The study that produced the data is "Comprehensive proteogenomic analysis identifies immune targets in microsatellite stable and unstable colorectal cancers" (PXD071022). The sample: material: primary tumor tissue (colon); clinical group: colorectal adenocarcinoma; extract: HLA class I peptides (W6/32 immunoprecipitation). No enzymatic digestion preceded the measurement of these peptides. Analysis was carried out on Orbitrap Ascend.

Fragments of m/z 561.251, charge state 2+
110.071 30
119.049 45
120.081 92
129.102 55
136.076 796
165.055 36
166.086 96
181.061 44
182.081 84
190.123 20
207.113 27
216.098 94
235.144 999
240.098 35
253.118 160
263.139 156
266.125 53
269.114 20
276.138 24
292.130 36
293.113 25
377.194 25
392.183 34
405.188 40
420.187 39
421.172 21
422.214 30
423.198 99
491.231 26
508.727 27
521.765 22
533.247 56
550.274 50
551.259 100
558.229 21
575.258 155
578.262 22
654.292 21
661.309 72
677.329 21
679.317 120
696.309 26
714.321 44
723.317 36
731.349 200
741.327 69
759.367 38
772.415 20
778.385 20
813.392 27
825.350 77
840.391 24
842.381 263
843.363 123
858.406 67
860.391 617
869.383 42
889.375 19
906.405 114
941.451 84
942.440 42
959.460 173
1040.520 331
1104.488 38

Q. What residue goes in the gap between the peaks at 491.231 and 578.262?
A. The distance between the peaks is 87.031, which fits the residue mass of serine (S), 87.032.

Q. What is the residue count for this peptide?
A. Its length is 9 residues.

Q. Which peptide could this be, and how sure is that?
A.
1) SQM[Oxidation]KSYQSF, 0.99

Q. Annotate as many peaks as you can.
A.
120.081: imm. F
136.076: imm. Y
166.086: y1
216.098: b2
253.118: y2
491.231: b4
508.727: y8-H2O++
578.262: b5
677.329: b6-CH4SO
723.317: b6-H2O
741.327: b6
759.367: y6
869.383: b7
889.375: y7-NH3
906.405: y7
Probably mixed in: YVEGVHQQY, 2+, precursor 561.77. Ions: y1 182.081, b2 263.139, b3 392.183, y4 575.258, y6 731.349, b7 813.392, y7 860.391, b8 941.451, y8 959.460